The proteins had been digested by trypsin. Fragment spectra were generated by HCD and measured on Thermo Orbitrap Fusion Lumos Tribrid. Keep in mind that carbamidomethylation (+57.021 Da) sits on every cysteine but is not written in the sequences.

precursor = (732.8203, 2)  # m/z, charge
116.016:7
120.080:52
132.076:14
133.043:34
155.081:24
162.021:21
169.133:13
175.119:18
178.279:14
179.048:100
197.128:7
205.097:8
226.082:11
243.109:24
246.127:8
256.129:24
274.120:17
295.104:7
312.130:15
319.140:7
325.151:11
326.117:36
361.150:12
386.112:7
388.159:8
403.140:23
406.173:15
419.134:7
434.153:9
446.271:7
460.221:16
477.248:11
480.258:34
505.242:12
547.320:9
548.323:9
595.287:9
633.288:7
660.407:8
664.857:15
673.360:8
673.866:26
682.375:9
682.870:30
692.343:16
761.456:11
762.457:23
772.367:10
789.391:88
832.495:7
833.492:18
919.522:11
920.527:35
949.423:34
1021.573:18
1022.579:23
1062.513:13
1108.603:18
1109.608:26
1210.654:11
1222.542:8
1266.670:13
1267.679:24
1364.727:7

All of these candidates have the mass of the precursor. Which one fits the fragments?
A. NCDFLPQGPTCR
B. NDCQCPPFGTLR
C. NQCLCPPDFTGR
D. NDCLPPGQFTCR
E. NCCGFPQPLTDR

Option C. The counts of b and y ions that match are 1 for A, 2 for B, 10 for C, 1 for D and 1 for E.

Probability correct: 99%
Annotated peaks: {"789.391": "y7", "120.080": "immonium F", "480.258": "y4", "133.043": "immonium C(cam)", "949.423": "y8", "243.109": "b2", "403.140": "b3", "175.119": "y1", "692.343": "y6", "1062.513": "y9", "226.082": "b2-NH3", "772.367": "y7-NH3", "434.153": "int. CLC", "595.287": "y5", "1222.542": "y10", "386.112": "b3-NH3"}
Probably co-isolated: VPGTSTSATLTGLTR, 2+, precursor 731.40. Ions: b2 197.128, y4 446.271, y5 547.320, y6 660.407, y7 761.456, y8 832.495, y9 919.522